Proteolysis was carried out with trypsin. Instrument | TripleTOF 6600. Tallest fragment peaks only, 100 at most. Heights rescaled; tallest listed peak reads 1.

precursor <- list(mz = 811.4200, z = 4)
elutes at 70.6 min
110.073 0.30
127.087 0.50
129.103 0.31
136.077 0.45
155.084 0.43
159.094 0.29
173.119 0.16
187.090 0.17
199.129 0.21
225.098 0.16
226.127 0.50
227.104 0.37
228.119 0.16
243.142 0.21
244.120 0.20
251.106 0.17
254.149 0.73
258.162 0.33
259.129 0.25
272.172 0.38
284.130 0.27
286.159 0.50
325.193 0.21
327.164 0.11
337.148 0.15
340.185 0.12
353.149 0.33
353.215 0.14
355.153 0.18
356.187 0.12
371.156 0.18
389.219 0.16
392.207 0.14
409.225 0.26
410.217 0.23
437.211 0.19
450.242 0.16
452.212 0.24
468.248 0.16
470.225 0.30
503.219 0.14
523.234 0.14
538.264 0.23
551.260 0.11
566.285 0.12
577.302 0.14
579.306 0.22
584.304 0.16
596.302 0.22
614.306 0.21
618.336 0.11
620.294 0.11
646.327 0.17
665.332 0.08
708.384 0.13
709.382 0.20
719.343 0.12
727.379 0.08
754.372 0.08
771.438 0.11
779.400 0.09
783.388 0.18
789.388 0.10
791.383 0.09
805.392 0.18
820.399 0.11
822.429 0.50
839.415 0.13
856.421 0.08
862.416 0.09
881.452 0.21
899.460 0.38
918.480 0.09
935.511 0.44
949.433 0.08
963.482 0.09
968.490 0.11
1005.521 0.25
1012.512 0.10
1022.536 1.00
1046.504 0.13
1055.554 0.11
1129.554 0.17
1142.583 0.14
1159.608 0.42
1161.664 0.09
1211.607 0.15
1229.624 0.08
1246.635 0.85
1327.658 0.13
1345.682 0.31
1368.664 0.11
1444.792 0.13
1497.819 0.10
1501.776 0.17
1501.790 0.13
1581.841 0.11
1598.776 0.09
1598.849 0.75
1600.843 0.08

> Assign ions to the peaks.
272.172 is y2 +PR, 409.225 is y3 +H, 538.264 is y4 +E, 708.384 is y6 +AV, 822.429 is y7 +N, 935.511 is y8 +I, 468.248 is y8++, 1022.536 is y9 +S, 1159.608 is y10 +H, 1246.635 is y11 +S, 1345.682 is y12 +V, 1444.792 is y13 +V, 1501.790 is y14 +G, 1598.849 is y15 +P, 881.452 is y16++ +Y, 286.159 is b2 +VW, 899.460 is b7, 450.242 is b7++, 1368.664 is b12, 392.207 is y3-NH3, 805.392 is y7-NH3, 918.480 is y8-NH3, 1005.521 is y9-NH3, 1142.583 is y10-NH3, 1229.624 is y11-NH3, 1581.841 is y15-NH3, 258.162 is a2, 225.098 is internal SH, 227.104 is internal PE, 254.149 is internal PGV, 340.185 is internal LPE, 371.156 is internal PEGS, 470.225 is internal PEGSV, 110.073 is imm H, 136.077 is imm Y, 159.094 is imm W

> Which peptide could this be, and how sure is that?
VWEENKLPEGSVIYPGVVSHSINAVEHPR
Match probability: 99%